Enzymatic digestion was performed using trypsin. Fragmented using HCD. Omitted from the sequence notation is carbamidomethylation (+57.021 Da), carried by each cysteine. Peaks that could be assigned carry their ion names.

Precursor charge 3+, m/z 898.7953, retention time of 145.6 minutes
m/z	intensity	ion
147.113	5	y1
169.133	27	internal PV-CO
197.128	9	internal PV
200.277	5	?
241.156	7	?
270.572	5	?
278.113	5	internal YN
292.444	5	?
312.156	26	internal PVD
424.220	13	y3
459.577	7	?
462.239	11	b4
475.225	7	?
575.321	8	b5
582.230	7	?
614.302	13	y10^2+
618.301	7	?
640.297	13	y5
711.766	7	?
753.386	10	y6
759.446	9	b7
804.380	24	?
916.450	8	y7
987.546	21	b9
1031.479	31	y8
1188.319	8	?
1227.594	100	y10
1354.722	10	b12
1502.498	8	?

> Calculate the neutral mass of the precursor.
With 1.00728 as the proton mass, (m/z − 1.00728) × 3 = 2693.364 Da.

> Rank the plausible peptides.
LAYNLLALDFYGIPVDYLTDYNK
Posterior probability: 99%

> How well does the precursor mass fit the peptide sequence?
The error is +0.4 ppm relative to the theoretical m/z of 898.7949.